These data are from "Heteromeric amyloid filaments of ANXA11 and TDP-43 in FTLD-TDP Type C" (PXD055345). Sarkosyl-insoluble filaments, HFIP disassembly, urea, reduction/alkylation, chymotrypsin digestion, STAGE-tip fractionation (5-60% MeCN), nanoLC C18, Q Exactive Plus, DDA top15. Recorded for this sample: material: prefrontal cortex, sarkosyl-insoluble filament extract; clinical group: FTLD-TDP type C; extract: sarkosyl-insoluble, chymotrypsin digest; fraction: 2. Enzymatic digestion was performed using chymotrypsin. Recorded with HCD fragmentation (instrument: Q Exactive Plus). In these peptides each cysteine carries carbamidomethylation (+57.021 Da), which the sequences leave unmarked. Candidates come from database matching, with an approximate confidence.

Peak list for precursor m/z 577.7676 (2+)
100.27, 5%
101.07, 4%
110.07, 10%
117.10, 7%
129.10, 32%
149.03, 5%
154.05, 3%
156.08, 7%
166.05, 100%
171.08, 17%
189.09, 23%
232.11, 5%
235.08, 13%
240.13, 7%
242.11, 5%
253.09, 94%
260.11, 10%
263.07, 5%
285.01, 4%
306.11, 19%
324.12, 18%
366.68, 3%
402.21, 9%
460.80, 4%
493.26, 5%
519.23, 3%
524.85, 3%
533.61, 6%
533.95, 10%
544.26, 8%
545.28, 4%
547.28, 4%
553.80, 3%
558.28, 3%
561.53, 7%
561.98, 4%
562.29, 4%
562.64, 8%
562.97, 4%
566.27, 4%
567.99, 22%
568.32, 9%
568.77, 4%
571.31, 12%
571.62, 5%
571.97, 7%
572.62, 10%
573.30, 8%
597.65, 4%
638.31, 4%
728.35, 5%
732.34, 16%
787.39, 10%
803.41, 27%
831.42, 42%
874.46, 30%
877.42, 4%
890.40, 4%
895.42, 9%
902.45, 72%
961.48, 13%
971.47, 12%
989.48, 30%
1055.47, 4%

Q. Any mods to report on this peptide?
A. Yes. Modification entry: oxidation on M10.

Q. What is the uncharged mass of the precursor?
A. 1153.521 Da. Working: subtract the proton mass 1.00728 from the m/z, then multiply by 2.

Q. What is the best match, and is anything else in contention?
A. VCQRSTVASM[Oxidation] - very strong, 99%

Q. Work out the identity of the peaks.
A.
101.07,imm(Q)
166.05,y1
189.09,y2-64
232.11,a2
235.08,y2-18
253.09,y2
260.11,b2
306.11,y3-18
324.12,y3
366.68,b6^2
519.23,y9-18^2
544.26,b4
568.77,p-18^2
732.34,b6
831.42,b7
874.46,a8
877.42,y8-18
895.42,y8
902.45,b8
961.48,a9
971.47,b9-18
989.48,b9
1055.47,y9

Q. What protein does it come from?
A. Calcium/calmodulin-dependent protein kinase type II subunit beta (CAMK2B, Q13554), residues 272 to 281; the same sequence is also encoded elsewhere (other genes: 1).

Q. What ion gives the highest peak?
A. At m/z 166.05: y1, corresponding to the last residue (M), charge 1+.